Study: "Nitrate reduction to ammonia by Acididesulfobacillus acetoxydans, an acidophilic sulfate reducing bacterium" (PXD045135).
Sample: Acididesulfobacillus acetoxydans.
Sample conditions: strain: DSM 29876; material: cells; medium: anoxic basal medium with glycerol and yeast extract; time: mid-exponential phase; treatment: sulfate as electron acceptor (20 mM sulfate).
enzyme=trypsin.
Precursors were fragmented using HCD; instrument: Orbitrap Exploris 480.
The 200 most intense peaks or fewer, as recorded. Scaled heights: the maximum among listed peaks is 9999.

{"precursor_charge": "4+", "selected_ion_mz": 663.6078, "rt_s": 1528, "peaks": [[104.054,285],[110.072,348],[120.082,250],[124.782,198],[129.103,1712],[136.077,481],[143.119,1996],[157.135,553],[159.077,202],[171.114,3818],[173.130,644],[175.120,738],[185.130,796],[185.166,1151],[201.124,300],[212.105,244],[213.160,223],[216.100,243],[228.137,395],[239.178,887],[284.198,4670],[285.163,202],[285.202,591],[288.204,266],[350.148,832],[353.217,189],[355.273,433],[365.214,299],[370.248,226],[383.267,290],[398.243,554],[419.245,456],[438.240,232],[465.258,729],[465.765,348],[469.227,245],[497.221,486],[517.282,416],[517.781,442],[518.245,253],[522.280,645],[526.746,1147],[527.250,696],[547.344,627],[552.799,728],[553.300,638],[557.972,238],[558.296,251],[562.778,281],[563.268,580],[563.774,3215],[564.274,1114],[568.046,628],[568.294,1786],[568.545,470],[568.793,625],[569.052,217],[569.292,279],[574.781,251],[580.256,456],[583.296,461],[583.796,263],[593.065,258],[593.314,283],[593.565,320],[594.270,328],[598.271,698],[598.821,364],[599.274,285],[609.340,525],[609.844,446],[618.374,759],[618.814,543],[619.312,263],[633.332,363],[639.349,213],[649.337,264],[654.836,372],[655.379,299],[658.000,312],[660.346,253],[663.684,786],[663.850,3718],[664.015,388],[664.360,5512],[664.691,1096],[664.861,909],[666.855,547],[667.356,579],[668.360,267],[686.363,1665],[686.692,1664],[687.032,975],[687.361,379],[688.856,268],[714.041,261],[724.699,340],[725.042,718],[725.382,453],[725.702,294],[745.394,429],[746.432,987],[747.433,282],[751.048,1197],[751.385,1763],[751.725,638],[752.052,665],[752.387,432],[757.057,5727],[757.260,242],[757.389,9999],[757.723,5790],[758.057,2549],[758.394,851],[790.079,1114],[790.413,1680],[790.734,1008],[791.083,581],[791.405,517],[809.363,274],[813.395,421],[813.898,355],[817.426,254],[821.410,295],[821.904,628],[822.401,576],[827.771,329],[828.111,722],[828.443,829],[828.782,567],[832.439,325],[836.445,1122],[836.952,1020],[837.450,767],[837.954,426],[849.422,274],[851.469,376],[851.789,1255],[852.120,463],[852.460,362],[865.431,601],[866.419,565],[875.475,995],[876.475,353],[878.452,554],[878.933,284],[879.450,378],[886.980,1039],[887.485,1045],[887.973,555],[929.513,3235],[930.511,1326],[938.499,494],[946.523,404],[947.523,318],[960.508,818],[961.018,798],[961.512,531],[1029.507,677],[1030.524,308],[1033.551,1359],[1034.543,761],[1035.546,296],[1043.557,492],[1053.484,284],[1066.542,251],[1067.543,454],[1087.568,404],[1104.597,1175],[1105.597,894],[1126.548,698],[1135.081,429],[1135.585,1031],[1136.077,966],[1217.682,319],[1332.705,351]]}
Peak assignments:
* 175.120 = y1 +R
* 419.245 = y3 +LM
* 547.344 = y4 +K
* 618.374 = y5 +A
* 746.432 = y6 +Q
* 875.475 = y7 +E
* 438.240 = y7(2+)
* 946.523 = y8 +A
* 1033.551 = y9 +S
* 517.282 = y9(2+)
* 1104.597 = y10 +A
* 552.799 = y10(2+)
* 1217.682 = y11 +I
* 609.340 = y11(2+)
* 1332.705 = y12 +D
* 666.855 = y12(2+)
* 836.445 = y15(2+) +PNK
* 557.972 = y15(3+)
* 886.980 = y16(2+) +T
* 960.508 = y17(2+) +F
* 686.363 = y18(3+) +H
* 724.699 = y19(3+) +D
* 1135.081 = y20(2+) +P
* 757.057 = y20(3+)
* 790.079 = y21(3+) +V
* 827.771 = y22(3+) +L
* 171.114 = b2 +VA
* 284.198 = b3 +L
* 383.267 = b4 +V
* 365.214 = y6-NH3(2+)
* 465.258 = y8-NH3(2+)
* 1087.568 = y10-NH3
* 878.452 = y16-NH3(2+)
* 143.119 = a2
* 355.273 = a4
* 157.135 = AL-CO internal
* 159.077 = AS internal
* 185.130 = AL internal
* 185.166 = LV-CO internal
* 212.105 = PN internal
* 213.160 = LV internal
* 350.148 = PDH internal
* 497.221 = PDHF internal
* 639.349 = PNKDIA internal
* 104.054 = imm(M)
* 110.072 = imm(H)
* 120.082 = imm(F)
* 285.202 = b3+i
* 517.781 = y9(2+)+i
* 553.300 = y10(2+)+i
* 609.844 = y11(2+)+i
* 667.356 = y12(2+)+i
* 686.692 = y18(3+)+i
* 687.032 = y18(3+)+2i
* 687.361 = y18(3+)+3i
* 747.433 = y6+i
* 757.389 = y20(3+)+i
* 757.723 = y20(3+)+2i
* 758.057 = y20(3+)+3i
* 790.413 = y21(3+)+i
* 828.111 = y22(3+)+i
* 828.443 = y22(3+)+2i
* 828.782 = y22(3+)+3i
* 836.952 = y15(2+)+i
* 837.450 = y15(2+)+2i
* 837.954 = y15(2+)+3i
* 876.475 = y7+i
* 887.485 = y16(2+)+i
* 947.523 = y8+i
* 1105.597 = y10+i
* 1135.585 = y20(2+)+i
* 1136.077 = y20(2+)+2i
Putative peptide: VALVPDHFTPNKDIASAEQAKLMR
Probability correct: 99%
Competing matches: none found
Modifications: none
Formula: C117H191N33O35S
Monoisotopic mass: 2650.3901 Da
Precursor mass error: +4.5 ppm
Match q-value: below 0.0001
Protein match: 3-isopropylmalate dehydratase large subunit (leuC, A0A8S0XXE3)
Residues: 60-83
Species: Acididesulfobacillus acetoxydans
Neutral mass: 2650.402 Da